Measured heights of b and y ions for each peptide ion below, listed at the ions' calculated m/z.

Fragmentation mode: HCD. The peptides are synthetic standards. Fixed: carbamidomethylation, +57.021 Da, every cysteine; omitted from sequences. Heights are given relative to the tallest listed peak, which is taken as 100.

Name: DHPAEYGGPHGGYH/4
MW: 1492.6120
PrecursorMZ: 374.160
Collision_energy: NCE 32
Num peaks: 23
156.077 100 y1
175.577 10 b3++
211.095 4 b4++
253.093 30 b2
275.616 9 b5++
285.625 20 y5++
319.140 12 y2
334.151 18 y6++
350.146 49 b3
362.662 17 y7++
376.162 8 y3
391.172 38 y8++
421.183 14 b4
433.183 47 y4
460.202 3 y13+++
472.704 14 y9++
550.226 14 b5
570.242 22 y5
667.295 6 y6
724.316 4 y7
781.338 10 y8
827.332 5 b8
944.401 5 y9

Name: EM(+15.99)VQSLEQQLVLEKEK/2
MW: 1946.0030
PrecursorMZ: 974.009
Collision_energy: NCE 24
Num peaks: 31
147.113 13 y1
276.155 30 y2
277.085 55 b2
376.154 29 b3
404.250 57 y3
504.212 23 b4
533.293 47 y4
591.244 9 b5
646.377 100 y5
704.328 14 b6
722.406 8 y12++
745.445 40 y6
786.436 25 y13++
833.371 11 b7
835.970 56 y14++
858.529 29 y7
900.956 10 b15++
909.487 12 y15++
961.430 8 b8
986.588 29 y8
1089.488 12 b9
1114.647 41 y9
1202.572 17 b10
1243.689 68 y10
1301.641 16 b11
1356.773 25 y11
1414.725 10 b12
1443.805 67 y12
1543.767 8 b13
1571.864 20 y13
1670.932 11 y14

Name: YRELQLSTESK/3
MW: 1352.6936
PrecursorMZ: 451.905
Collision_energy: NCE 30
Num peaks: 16
147.113 7 y1
225.111 1 b3++
234.145 40 y2
281.653 3 b4++
320.172 8 b2
345.682 14 b5++
363.187 10 y3
402.224 1 b6++
449.214 37 b3
464.235 29 y4
551.267 89 y5
562.298 56 b4
664.351 53 y6
690.357 100 b5
792.410 3 y7
803.441 10 b6

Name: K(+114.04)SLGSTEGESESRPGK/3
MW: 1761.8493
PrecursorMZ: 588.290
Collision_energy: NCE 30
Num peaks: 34
147.113 4 y1
272.664 10 y5++
301.187 27 y3
330.177 19 b2
337.185 6 y6++
380.701 45 y7++
409.206 3 b7++
437.717 5 b8++
443.261 20 b3
445.222 12 y8++
457.288 8 y4
473.733 48 y9++
500.283 7 b4
502.238 6 b9++
538.254 12 y10++
544.320 42 y5
545.754 3 b10++
587.315 13 b5
588.778 11 y11++
632.294 20 y12++
660.805 73 y13++
673.363 34 y6
688.362 22 b6
717.347 95 y14++
731.842 14 b13++
760.395 100 y7
760.863 70 y15++
808.879 6 b15++
817.405 27 b7
874.427 25 b8
889.437 20 y8
946.459 60 y9
1003.469 12 b9
1075.501 9 y10

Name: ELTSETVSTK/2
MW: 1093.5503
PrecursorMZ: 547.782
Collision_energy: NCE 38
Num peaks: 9
147.113 28 y1
243.134 21 b2
248.160 31 y2
335.193 100 y3
434.261 29 y4
535.309 60 y5
664.351 41 y6
751.383 70 y7
852.431 64 y8

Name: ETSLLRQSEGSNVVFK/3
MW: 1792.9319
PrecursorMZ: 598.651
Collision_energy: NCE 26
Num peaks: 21
147.113 5 y1
231.098 8 b2
294.181 12 y2
375.711 2 y7++
393.250 8 y3
431.214 2 b4
440.232 5 y8++
492.318 3 y4
606.361 6 y5
625.828 65 y11++
682.370 100 y12++
693.393 7 y6
700.399 2 b6
738.912 18 y13++
750.414 53 y7
782.428 86 y14++
832.952 9 y15++
879.457 19 y8
915.489 2 b8
966.489 9 y9
1094.548 2 y10

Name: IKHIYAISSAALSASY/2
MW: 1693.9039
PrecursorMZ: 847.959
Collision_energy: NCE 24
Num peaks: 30
182.081 20 y1
242.186 9 b2
269.113 64 y2
340.150 13 y3
379.245 6 b3
427.182 26 y4
492.329 17 b4
540.266 18 y5
542.811 12 b10++
578.330 63 b11++
611.304 6 y6
634.872 64 b12++
655.393 19 b5
678.388 65 b13++
682.341 4 y7
713.906 65 b14++
726.430 19 b6
757.422 100 b15++
839.514 39 b7
856.405 16 y9
926.546 11 b8
1013.578 4 b9
1040.526 6 y11
1084.615 19 b10
1155.652 37 b11
1203.589 4 y12
1268.736 39 b12
1355.768 13 b13
1426.805 10 b14
1453.732 3 y14